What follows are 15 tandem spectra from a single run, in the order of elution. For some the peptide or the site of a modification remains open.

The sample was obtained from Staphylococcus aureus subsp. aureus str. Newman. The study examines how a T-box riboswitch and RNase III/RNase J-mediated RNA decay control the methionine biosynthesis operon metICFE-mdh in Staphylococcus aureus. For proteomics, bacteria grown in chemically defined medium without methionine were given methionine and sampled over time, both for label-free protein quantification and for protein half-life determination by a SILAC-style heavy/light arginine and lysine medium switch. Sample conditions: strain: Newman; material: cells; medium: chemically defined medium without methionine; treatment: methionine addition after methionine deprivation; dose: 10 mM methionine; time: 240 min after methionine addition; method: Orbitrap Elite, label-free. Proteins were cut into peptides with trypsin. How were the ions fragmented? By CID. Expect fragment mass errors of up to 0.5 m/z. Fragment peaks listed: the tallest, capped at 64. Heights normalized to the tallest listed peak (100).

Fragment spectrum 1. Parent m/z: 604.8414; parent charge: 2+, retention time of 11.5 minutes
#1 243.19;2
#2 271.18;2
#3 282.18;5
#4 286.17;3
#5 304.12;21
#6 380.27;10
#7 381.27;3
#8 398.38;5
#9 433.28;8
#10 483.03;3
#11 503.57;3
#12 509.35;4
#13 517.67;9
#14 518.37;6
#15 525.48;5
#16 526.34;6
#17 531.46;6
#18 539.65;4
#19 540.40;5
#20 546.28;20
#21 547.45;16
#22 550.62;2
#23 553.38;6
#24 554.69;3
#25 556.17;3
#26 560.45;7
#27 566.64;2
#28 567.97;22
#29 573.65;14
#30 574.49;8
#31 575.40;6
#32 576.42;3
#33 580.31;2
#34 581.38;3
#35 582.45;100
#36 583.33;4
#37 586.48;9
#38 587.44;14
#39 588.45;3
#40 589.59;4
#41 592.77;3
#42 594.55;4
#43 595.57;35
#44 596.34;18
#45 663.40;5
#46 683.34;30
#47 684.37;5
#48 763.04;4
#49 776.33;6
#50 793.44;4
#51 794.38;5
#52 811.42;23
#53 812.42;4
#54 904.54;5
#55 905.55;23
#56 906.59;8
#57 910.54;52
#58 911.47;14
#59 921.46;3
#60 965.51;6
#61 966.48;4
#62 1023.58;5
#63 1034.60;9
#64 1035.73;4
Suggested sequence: [+57.0215]-KIVQHLEER
Certainty: 0.60
Other candidates: K[+57.0215]IVQHLEER, 0.15
The fragments leave the site open.
Ion assignments (first sequence): a2 at 271.18, b2-NH3 at 282.18, y2-H2O at 286.17, y2 at 304.12, b3-H2O at 380.27, b3 at 398.38, y3 at 433.28, b4-NH3 at 509.35, b4 at 526.34, y4 at 546.28, precursor-H2O 2+ at 595.57, b5 at 663.40, y5 at 683.34, y5 isotope at 684.37, y6-H2O at 793.44, y6-NH3 at 794.38, y6 at 811.42, y6 isotope at 812.42, b7 at 905.55, b7 isotope at 906.59, y7 at 910.54, y7 isotope at 911.47, y8 at 1023.58, b8 at 1034.60, b8 isotope at 1035.73

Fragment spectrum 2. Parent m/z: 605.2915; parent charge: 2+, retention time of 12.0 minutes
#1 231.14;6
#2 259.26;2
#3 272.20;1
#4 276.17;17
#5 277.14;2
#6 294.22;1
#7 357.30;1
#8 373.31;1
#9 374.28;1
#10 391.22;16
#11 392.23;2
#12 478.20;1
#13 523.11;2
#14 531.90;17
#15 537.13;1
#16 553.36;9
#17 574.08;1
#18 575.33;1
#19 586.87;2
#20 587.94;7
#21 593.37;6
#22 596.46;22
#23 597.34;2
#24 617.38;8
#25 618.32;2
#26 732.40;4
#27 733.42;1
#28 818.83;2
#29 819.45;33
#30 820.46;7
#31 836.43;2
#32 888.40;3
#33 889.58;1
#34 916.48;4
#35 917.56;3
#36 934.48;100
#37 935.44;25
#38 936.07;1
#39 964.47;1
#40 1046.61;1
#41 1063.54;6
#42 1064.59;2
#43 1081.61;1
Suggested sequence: FKN[+0.9840]SDNEQVK
Certainty: 0.99
Monoisotopic mass: 1208.5673 Da
Bonds covered: 8 of 9
Organism: Staphylococcus aureus
Ion assignments: b2-NH3 at 259.26, b2 at 276.17, b3 at 391.22, b3 isotope at 392.23, y9 2+ at 531.90, b5-H2O at 575.33, b5 at 593.37, precursor-H2O 2+ at 596.46, y5 at 617.38, y5 isotope at 618.32, y6 at 732.40, y6 isotope at 733.42, y7 at 819.45, y7 isotope at 820.46, b7 at 836.43, y8-H2O at 916.48, y8 at 934.48, y8 isotope at 935.44, b8 at 964.47, b9 at 1063.54, b9 isotope at 1064.59

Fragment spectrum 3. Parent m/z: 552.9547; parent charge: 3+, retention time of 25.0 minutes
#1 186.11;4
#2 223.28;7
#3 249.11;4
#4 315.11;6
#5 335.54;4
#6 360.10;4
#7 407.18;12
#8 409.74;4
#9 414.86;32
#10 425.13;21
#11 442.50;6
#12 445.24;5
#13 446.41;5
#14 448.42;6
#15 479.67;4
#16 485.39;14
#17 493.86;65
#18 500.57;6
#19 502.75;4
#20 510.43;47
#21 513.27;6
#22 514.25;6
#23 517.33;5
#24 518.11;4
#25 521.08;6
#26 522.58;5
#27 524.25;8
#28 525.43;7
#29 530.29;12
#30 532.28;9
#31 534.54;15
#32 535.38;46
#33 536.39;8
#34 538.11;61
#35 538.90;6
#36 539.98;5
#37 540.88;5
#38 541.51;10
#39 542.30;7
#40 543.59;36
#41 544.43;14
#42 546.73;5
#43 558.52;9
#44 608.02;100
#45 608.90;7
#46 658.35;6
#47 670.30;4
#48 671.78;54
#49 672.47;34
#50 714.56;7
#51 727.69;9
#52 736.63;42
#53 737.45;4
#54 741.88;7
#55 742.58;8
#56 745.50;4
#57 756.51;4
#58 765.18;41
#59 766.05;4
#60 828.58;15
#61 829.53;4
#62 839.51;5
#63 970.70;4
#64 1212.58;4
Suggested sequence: [+57.0215]-AGEKVEPAMIENRR
Certainty: 0.85
Monoisotopic mass: 1655.8413 Da
Bonds covered: 9 of 13
Organism: Staphylococcus aureus
Ion assignments: b2 at 186.11, y3 2+ at 223.28, b3 at 315.11, y6 2+ at 409.74, b4-H2O at 425.13, y8 2+ at 493.86, y13 3+ at 510.43, b5-H2O at 524.25, y9 2+ at 558.52, y10 2+ at 608.02, y11 2+ at 671.78, y12-H2O 2+ or y12-NH3 2+ at 727.69, y12 2+ at 736.63, b13 2+ at 741.88, y13 2+ at 765.18, b8 at 839.51, b11 at 1212.58

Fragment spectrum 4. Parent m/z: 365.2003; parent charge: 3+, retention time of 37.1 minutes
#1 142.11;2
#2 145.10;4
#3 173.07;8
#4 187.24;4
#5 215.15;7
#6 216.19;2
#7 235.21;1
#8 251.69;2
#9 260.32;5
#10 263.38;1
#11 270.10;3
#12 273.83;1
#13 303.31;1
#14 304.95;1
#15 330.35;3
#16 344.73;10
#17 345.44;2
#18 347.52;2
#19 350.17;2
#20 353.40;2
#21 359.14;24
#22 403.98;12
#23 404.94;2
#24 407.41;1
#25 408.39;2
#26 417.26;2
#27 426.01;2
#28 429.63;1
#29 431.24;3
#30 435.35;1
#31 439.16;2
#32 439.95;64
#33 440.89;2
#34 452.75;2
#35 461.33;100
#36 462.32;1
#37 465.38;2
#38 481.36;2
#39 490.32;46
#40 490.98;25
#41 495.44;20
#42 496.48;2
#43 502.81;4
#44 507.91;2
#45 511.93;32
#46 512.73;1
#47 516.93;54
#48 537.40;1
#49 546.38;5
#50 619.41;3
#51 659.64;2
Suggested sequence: ATDFIDK[+57.0215]VK
Certainty: 0.35
Other candidates: ATDFIDKVK[+57.0215], 0.35
The fragments leave the site open.
Ion assignments (first sequence): a2 at 145.10, b2 at 173.07, b3-H2O at 270.10, y5 2+ at 330.35, precursor-H2O 3+ at 359.14, y6 2+ at 403.98, y3 at 431.24, y7 2+ at 461.33, y8 2+ at 511.93, y4 at 546.38

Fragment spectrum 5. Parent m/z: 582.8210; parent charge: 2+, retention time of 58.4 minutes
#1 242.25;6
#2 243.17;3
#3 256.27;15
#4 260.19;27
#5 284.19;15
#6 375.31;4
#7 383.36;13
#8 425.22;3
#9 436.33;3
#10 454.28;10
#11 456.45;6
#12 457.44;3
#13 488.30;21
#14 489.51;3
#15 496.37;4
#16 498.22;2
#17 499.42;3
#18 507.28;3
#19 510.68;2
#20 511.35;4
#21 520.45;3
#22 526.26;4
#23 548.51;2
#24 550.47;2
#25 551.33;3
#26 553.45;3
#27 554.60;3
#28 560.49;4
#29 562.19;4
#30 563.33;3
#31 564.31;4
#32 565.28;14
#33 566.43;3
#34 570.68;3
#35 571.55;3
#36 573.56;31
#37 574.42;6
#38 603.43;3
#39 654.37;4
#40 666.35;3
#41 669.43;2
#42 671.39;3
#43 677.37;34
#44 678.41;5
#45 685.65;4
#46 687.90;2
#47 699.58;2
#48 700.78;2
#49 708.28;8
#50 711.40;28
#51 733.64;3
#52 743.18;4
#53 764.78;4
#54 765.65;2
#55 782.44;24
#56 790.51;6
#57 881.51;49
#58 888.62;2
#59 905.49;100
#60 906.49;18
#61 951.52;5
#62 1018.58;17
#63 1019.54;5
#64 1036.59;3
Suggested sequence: [+57.0215]-LIVAGASAYSR
Certainty: 0.60
Ion assignments: a2 at 256.27, b2 at 284.19, b3 at 383.36, y3 at 425.22, b4-H2O at 436.33, b4 at 454.28, y4 at 496.37, b5 at 511.35, b6-H2O at 564.31, y5-H2O at 565.28, y5-H2O isotope at 566.43, precursor-H2O 2+ at 573.56, y6 at 654.37, b7 at 669.43, y7 at 711.40, y8 at 782.44, y9 at 881.51

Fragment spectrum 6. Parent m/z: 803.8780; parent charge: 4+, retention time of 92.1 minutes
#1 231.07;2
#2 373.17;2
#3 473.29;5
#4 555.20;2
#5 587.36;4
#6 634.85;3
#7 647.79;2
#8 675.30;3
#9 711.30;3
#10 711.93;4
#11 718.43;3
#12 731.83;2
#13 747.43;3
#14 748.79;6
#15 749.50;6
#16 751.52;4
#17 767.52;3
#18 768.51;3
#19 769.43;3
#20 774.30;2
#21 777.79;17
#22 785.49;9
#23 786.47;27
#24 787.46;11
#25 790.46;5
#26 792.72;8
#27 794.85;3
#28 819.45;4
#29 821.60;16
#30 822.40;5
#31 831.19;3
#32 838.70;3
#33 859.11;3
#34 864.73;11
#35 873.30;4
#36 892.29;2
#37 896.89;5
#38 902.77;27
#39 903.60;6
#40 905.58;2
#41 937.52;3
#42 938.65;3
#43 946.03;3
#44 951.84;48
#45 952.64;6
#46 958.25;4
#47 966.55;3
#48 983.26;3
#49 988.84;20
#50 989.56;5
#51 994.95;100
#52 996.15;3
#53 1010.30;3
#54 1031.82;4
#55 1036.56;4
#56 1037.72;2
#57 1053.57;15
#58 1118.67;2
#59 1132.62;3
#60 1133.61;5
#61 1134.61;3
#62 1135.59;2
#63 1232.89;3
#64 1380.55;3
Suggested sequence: TEEFNESMINDIKEGDKVTGEVQQVEDK via the M+1 peak
Certainty: 0.25
Other candidates: TEEFNESMINDIKEGDKVTGEVQ[+0.9840]QVEDK, 0.20; TEEFNESMINDIKEGDKVTGEVQQ[+0.9840]VEDK, 0.20; TEEFN[+0.9840]ESMINDIKEGDKVTGEVQQVEDK, 0.05
Ion assignments (first sequence): b2 at 231.07, y3-H2O at 373.17, y21-H2O 3+ at 786.47, y22 3+ at 821.60, y15 2+ at 831.19, y23 3+ at 864.73, y24 3+ at 902.77, y17 2+ or y25 3+ at 951.84, y26-H2O 3+ or y26-NH3 3+ at 988.84, y26 3+ at 994.95, a9 at 1053.57, y10 at 1132.62

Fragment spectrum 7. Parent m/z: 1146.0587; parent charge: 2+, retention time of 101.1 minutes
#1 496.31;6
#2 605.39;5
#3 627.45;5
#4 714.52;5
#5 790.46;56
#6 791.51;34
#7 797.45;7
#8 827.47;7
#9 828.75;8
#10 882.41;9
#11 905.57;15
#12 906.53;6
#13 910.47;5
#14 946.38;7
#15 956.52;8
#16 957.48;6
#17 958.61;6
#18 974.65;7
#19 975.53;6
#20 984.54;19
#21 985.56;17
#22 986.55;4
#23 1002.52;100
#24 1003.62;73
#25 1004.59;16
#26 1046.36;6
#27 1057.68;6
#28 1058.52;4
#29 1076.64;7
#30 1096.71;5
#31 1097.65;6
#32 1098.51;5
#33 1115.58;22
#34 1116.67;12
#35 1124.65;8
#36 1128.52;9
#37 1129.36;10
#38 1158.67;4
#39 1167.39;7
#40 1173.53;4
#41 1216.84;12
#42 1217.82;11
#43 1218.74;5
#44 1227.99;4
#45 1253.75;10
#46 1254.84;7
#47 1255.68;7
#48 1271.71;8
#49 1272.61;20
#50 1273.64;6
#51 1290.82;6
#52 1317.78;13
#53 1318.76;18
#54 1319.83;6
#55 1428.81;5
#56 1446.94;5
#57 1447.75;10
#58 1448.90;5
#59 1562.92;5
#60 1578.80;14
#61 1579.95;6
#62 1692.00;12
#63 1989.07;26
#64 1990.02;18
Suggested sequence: AETVEALMETTLPN[+0.9840]GKSVDER
Certainty: 0.90
Monoisotopic mass: 2290.0999 Da
Bonds covered: 9 of 20
Organism: Staphylococcus aureus
Ion assignments: y5 at 605.39, b7 at 714.52, y7 at 790.46, y7 isotope at 791.51, b8-H2O at 827.47, y8 at 905.57, y8 isotope at 906.53, b9-H2O at 956.52, b9 at 974.65, y9-H2O at 984.54, y9 at 1002.52, y9 isotope at 1003.62, b10-H2O at 1057.68, y10-H2O at 1097.65, y10 at 1115.58, y10 isotope at 1116.67, b11-H2O at 1158.67, y11 at 1216.84, y11 isotope at 1217.82, b12-H2O at 1271.71, b12-NH3 at 1272.61, b12-NH3 isotope at 1273.64, y12 at 1317.78, y13-H2O at 1428.81, y18 at 1990.02

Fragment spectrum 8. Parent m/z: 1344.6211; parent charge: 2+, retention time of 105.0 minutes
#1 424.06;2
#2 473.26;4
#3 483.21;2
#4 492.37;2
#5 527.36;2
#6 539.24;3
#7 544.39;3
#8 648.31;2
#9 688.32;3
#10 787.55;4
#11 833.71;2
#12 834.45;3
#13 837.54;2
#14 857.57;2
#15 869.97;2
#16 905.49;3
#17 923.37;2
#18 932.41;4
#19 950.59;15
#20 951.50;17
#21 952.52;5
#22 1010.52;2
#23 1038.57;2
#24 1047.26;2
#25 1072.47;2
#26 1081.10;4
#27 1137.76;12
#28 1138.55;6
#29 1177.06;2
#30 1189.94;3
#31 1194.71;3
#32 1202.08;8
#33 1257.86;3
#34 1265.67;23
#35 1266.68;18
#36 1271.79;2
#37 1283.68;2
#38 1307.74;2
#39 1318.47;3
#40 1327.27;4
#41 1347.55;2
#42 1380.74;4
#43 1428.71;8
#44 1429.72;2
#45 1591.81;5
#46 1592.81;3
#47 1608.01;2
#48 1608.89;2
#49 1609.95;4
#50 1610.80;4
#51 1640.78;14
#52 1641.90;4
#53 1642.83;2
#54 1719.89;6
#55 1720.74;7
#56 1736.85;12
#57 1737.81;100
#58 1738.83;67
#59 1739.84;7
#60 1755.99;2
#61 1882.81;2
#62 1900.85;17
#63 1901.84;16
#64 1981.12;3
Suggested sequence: VGEQLMEYPPYDKGEPFYAYYK via the M+1 peak
Certainty: 0.99
Monoisotopic mass: 2686.2301 Da
Bonds covered: 9 of 21
Organism: Staphylococcus aureus
Ion assignments: y3 at 473.26, b5 at 527.36, y4 at 544.39, b7 at 787.55, b8-H2O at 932.41, b8 at 950.59, y7 at 951.50, y7 isotope at 952.52, y17 2+ at 1081.10, y18 2+ or y9 at 1137.76, y10 at 1265.67, y10 isotope at 1266.68, b11 at 1307.74, y11 at 1380.74, y13 at 1640.78, y13 isotope at 1641.90, y14-NH3 at 1720.74, b15 at 1736.85, y14 at 1737.81, y14 isotope at 1738.83, y15-H2O at 1882.81, y15 at 1900.85, y15 isotope at 1901.84

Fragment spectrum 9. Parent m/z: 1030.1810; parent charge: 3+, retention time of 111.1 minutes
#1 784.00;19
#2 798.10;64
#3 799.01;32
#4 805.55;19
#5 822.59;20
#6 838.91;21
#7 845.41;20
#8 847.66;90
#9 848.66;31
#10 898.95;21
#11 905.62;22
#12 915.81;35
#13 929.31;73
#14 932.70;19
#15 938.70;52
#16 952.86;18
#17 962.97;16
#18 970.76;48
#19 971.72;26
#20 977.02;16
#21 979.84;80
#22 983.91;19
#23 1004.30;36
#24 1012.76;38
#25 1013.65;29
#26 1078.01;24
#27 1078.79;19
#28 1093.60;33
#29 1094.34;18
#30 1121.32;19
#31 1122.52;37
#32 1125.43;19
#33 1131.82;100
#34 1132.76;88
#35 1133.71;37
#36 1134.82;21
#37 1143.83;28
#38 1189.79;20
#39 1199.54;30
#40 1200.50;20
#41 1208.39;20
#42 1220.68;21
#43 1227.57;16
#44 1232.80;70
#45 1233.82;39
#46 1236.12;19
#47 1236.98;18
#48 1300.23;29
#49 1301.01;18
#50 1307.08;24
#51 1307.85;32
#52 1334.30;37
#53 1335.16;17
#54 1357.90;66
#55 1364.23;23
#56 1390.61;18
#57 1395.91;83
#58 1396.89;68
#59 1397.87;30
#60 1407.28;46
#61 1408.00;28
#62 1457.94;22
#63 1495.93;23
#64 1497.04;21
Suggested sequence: YIVDKEVSMGYDH[+57.0215]VYTPVLANVDLYK
Certainty: 0.20
Other candidates: [+57.0215]-YIVDKEVSMGYDHVYTPVLANVDLYK, 0.05; YIVDKEVSMGYD[+57.0215]HVYTPVLANVDLYK, 0.05
The fragments leave the site open.
Ion assignments (first sequence): b13 2+ at 798.10, y7-NH3 at 805.55, y7 at 822.59, b14 2+ or b7 at 847.66, b15 2+ at 929.31, b16 2+ at 979.84, y17 2+ at 1012.76, y10 at 1131.82, y10 isotope at 1132.76, y11 at 1232.80, y11 isotope at 1233.82, b24 2+ at 1390.61, y12 at 1395.91, y12 isotope at 1396.89

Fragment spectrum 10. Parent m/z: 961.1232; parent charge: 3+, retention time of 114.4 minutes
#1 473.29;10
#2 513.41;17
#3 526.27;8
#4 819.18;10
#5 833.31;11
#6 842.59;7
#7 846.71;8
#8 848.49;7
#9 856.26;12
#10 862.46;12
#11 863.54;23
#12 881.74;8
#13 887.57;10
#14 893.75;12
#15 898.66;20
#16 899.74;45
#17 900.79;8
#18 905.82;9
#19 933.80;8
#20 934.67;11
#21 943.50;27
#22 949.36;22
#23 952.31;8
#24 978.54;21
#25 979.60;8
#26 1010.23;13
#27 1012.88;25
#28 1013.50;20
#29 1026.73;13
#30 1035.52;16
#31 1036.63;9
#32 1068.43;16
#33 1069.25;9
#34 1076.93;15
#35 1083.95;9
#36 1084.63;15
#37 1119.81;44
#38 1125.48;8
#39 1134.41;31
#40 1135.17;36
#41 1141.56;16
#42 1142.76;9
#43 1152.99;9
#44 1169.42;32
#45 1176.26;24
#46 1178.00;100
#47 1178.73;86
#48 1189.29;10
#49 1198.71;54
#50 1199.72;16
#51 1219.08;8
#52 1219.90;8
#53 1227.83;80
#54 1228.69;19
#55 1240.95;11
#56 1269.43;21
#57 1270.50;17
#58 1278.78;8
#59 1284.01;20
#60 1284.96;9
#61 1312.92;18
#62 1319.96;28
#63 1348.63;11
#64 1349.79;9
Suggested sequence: GTVSGEIADGKYGEN[+0.9840]GFGYDPIFYVPK
Certainty: 0.90
Monoisotopic mass: 2880.3494 Da
Bonds covered: 14 of 26
Organism: Staphylococcus aureus
Ion assignments: b17 2+ at 842.59, y7 at 863.54, b10 at 887.57, b19-H2O 2+ at 943.50, y8 at 978.54, y8 isotope at 979.60, b20 2+ at 1010.23, y18 2+ at 1026.73, y19 2+ at 1083.95, y20 2+ at 1119.81, y9 at 1141.56, y9 isotope at 1142.76, y21 2+ at 1176.26, b12 at 1178.73, y10 at 1198.71, y10 isotope at 1199.72, y22 2+ at 1240.95, y23 2+ at 1269.43, y24 2+ at 1312.92, b25 2+ at 1319.96

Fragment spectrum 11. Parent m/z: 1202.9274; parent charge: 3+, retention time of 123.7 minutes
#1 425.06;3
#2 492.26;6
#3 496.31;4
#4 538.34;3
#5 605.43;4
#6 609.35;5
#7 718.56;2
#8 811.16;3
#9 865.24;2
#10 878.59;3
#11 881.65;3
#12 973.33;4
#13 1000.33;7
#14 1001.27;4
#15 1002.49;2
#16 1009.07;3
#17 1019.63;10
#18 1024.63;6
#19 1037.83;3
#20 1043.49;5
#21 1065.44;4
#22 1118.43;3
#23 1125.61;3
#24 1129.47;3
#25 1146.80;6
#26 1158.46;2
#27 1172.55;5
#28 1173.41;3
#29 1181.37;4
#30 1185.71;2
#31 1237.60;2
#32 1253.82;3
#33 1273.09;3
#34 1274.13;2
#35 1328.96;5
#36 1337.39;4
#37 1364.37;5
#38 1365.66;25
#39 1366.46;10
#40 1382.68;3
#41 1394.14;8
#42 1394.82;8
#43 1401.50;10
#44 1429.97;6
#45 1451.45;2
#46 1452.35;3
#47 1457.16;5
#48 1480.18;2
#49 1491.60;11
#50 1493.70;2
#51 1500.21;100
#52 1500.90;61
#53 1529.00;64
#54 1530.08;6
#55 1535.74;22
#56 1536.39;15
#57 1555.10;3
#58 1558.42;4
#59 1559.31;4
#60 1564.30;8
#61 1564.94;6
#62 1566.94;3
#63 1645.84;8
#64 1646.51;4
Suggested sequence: [+57.0215]-LGFYAPTAGQEASQLASQYALEKEDYILPGYR
Certainty: 0.65
Ion assignments: y4 at 492.26, b4 at 538.34, y5 at 605.43, b5 at 609.35, y6 at 718.56, b8 at 878.59, y7 at 881.65, y9 at 1125.61, y20 2+ at 1172.55, y10 at 1253.82, y11-NH3 or y24 2+ at 1365.66, y11 at 1382.68, y26 2+ at 1451.45, y27-NH3 2+ at 1491.60, y27 2+ at 1500.21, y28 2+ at 1535.74, b28 2+ at 1558.42, y13 at 1566.94, b16-NH3 at 1645.84

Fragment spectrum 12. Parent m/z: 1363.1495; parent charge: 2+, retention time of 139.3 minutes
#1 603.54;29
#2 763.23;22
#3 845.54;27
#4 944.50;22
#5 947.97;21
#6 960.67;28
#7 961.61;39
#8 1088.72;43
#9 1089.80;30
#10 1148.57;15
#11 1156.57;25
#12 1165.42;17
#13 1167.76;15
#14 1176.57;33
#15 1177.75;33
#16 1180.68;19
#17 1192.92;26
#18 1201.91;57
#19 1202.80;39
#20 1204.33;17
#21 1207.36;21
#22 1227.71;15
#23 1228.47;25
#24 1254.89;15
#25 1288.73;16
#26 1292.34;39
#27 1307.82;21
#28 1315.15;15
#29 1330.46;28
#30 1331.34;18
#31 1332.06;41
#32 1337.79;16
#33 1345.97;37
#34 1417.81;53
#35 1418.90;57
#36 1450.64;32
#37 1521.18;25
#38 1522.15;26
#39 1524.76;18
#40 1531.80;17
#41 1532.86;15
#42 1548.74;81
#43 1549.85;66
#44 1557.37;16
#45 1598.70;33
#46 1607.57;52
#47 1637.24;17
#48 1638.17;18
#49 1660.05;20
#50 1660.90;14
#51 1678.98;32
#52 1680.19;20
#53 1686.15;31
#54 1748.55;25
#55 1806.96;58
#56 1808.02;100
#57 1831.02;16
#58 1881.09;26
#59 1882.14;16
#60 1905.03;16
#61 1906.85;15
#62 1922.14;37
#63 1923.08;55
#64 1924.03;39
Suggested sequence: AAEAAYLLDEEMSEIKDEIQEAQK via the M+1 peak
Certainty: 0.50
Other candidates: AAEAAYLLDEEMSEIKDEIQ[+0.9840]EAQK, 0.20; AAEAAYLLDEEMSEIKDEIQEAQ[+0.9840]K, 0.20
A deamidated peptide is hard to tell from a heavier isotope of the unmodified one.
Organism: Staphylococcus aureus
Ion assignments (first sequence): y5 at 603.54, y7 at 845.54, y8 at 960.67, y16 2+ at 961.61, y9 at 1088.72, y9 isotope at 1089.80, a11 at 1148.57, b11 at 1176.57, y10 at 1201.91, y10 isotope at 1202.80, b12 at 1307.82, y12 at 1417.81, y12 isotope at 1418.90, y13-NH3 at 1531.80, y13-NH3 isotope at 1532.86, y13 at 1548.74, y13 isotope at 1549.85, y15 at 1806.96, y16-NH3 at 1905.03, y16 at 1922.14, y16 isotope at 1923.08

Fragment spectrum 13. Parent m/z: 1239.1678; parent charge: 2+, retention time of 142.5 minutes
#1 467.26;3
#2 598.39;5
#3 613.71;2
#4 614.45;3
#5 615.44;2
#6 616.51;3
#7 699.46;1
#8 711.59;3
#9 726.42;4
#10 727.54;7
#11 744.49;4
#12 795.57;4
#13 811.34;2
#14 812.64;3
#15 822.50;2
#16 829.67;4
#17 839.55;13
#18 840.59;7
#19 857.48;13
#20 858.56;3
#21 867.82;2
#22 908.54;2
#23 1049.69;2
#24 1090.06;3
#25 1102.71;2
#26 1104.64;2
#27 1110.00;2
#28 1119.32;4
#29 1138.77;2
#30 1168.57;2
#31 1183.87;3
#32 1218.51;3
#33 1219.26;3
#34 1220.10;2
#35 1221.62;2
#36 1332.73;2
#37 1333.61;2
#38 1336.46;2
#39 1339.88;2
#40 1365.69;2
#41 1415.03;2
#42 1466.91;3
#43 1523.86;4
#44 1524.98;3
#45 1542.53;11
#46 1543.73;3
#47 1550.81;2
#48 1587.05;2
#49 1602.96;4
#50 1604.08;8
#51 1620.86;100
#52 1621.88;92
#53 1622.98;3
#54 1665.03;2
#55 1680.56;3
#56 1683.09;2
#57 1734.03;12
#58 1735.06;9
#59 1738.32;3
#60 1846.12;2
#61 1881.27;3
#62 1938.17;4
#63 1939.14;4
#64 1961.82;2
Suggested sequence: LQGLGAGFIPGTLNTEIYD[+57.0215]SIIK
Certainty: 0.60
Other candidates: LQGLGAGFIPGTLNTEIYDSIIK[+57.0215], 0.10
The fragments leave the site open.
Ion assignments (first sequence): y5-H2O at 614.45, b8-H2O at 726.42, b8-NH3 at 727.54, b8 at 744.49, y6 at 795.57, a9 at 829.67, b9-H2O at 839.55, b9 at 857.48, b9 isotope at 858.56, y7 at 908.54, y9 at 1138.77, b14 at 1339.88, y11 at 1365.69, y12 at 1466.91, y13 at 1523.86, y13 isotope at 1524.98, y14-H2O at 1602.96, y14 at 1620.86, y14 isotope at 1621.88, b17-H2O at 1665.03, b17 at 1683.09, y15 at 1734.03, y15 isotope at 1735.06, b18 at 1846.12, y16 at 1881.27, y17 at 1938.17, y17 isotope at 1939.14

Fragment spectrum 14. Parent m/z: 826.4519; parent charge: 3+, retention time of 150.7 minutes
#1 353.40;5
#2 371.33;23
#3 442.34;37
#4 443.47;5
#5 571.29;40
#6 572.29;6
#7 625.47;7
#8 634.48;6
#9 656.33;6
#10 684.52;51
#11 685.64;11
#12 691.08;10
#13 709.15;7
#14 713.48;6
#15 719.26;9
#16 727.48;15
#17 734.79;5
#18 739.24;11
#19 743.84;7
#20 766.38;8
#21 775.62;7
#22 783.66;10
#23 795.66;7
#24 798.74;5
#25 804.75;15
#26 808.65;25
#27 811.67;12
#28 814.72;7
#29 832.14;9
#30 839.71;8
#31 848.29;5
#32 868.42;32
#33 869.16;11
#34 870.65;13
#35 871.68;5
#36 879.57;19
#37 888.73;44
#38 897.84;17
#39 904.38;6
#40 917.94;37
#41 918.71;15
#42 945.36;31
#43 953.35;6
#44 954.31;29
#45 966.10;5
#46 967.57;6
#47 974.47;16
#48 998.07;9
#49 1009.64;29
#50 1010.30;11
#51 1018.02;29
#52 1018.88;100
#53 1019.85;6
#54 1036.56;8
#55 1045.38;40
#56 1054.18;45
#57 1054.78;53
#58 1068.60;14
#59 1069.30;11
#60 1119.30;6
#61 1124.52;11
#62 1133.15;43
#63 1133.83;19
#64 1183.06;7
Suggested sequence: TVGSLPSHDGLVSMLLSVLQ[+0.9840]APVR
Certainty: 0.90
Monoisotopic mass: 2476.3359 Da
Bonds covered: 6 of 23
Organism: Staphylococcus aureus
Ion assignments: y3 at 371.33, y4 at 442.34, y4 isotope at 443.47, y5 at 571.29, y5 isotope at 572.29, y6 at 684.52, y6 isotope at 685.64, b15-H2O 2+ at 739.24, y7 at 783.66, b16-H2O 2+ at 795.66, b16 2+ at 804.75, b17 2+ at 848.29, y8 at 870.65, y8 isotope at 871.68, b18-H2O 2+ at 888.73, b18 2+ at 897.84, b19-H2O 2+ at 945.36, b19 2+ at 954.31, b20-H2O 2+ at 1009.64, b20 2+ at 1018.88, a11 at 1036.56, b21-H2O 2+ at 1045.38, b21 2+ at 1054.18

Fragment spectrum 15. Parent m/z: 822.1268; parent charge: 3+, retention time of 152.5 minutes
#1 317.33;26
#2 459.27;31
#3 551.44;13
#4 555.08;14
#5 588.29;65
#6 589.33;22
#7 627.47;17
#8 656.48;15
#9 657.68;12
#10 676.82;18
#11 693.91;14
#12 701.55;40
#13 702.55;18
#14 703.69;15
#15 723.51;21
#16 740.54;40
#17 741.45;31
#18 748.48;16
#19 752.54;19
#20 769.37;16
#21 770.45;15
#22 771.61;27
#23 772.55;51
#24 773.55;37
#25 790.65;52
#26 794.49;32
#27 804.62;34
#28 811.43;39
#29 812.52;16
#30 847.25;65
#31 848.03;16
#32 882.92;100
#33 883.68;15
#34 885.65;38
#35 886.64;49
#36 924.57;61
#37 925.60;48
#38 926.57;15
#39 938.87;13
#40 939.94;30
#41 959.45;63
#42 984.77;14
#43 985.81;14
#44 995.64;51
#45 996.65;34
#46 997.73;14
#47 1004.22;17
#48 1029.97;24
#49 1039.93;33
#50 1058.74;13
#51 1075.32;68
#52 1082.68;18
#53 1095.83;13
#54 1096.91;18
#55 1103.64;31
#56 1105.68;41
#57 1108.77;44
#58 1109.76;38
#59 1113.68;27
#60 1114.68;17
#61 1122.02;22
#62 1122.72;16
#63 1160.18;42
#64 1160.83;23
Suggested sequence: [+57.0215]-VVQDQIALAINEEVLALEAAGIK
Certainty: 0.65
Ion assignments: y3 at 317.33, y5 at 459.27, y6 at 588.29, y6 isotope at 589.33, b5 at 627.47, y7 at 701.55, y7 isotope at 702.55, b6-NH3 at 723.51, b6 at 740.54, y8 at 772.55, b14 2+ at 790.65, b7-NH3 at 794.49, b7 at 811.43, b7 isotope at 812.52, b15 2+ at 847.25, b16 2+ at 882.92, y9 at 885.65, b8 at 924.57, y10 at 984.77, b9 at 995.64, b9 isotope at 996.65, b10 at 1108.77, b10 isotope at 1109.76, y11 at 1113.68, y11 isotope at 1114.68